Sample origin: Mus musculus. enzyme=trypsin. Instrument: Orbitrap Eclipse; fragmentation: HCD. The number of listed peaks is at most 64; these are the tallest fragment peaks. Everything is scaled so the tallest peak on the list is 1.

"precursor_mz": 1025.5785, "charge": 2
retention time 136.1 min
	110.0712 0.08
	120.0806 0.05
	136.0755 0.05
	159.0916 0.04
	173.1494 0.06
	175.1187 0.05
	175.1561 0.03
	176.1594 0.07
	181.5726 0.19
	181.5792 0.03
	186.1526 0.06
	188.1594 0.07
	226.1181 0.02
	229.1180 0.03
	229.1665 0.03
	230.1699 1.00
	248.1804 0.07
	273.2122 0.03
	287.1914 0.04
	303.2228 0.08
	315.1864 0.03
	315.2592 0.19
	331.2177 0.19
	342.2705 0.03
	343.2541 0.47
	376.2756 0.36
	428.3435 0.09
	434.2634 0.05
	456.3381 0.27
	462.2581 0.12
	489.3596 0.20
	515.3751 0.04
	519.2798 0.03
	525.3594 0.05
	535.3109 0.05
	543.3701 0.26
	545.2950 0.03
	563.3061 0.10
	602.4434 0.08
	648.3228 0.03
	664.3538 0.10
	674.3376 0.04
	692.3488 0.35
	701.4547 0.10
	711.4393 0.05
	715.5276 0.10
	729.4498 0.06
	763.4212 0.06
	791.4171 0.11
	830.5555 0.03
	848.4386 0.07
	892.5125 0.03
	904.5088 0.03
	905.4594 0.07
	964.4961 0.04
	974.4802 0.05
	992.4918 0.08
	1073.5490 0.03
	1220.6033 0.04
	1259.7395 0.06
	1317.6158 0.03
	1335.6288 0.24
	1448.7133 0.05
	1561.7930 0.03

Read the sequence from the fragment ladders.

Converting the precursor at m/z 1025.5785 (2+) to neutral mass gives 2049.142 Da.

The y series goes from the C-terminus, and its starting value is water plus a proton (19.018):
y1 376.2756: +357.2578 = K(+229.16)
y2 489.3596: +113.0840 = L/I
y3 602.4434: +113.0838 = L/I
y4 715.5276: +113.0842 = L/I
y5 830.5555: +115.0279 = D
y 1259.7395: +429.1840 = residues left unassigned
End of the y ladder to MH+: 790.41 = residues left unassigned

b ions: N-terminus first, starting mass one proton (1.007):
b1 331.2177: +330.2104 = T with the terminal +229.16
b2 462.2581: +131.0404 = M
b3 563.3061: +101.0480 = T
b4 692.3488: +129.0427 = E
b5 791.4171: +99.0683 = V
b6 848.4386: +57.0215 = G
b7 905.4594: +57.0208 = G
b8 992.4918: +87.0324 = S
b10 1220.6033: +228.1115 = tentatively D + L/I, or E + V, or M + P, order unknown
b11 1335.6288: +115.0255 = D
b12 1448.7133: +113.0845 = L/I
b13 1561.7930: +113.0797 = L/I
Last b -> MH+ - H2O (whole peptide): 470.35 = tentatively K(+229.16) + L/I, order unknown

Reading, N- to C-terminus: [TMT6plex]-TMTEVGGS<228.1115>DLLLK[TMT6plex] (unresolved stretches are given as masses). L = Leu or Ile.

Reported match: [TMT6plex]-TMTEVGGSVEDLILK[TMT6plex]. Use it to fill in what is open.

The gap of 228.1115 is VE, calculated 228.111.
Whole peptide: calculated 2049.143 Da, measured 2049.142.

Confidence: 0.99
Peak identities: {"int(EV)": 229.1180, "intact tag": 230.1699, "a1": 303.2228, "b1": 331.2177, "y1": 376.2756, "a2": 434.2634, "b2": 462.2581, "y2": 489.3596, "a3": 535.3109, "b3-H2O": 545.2950, "b3": 563.3061, "y3": 602.4434, "a4": 664.3538, "b4-H2O": 674.3376, "b4": 692.3488, "y4": 715.5276, "a5": 763.4212, "b5": 791.4171, "y5": 830.5555, "b6": 848.4386, "b7": 905.4594, "a8": 964.4961, "b8-H2O": 974.4802, "b8": 992.4918, "b9-H2O": 1073.5490, "b10": 1220.6033, "y10": 1259.7395, "b11-H2O": 1317.6158, "b11": 1335.6288, "b12": 1448.7133, "b13": 1561.7930}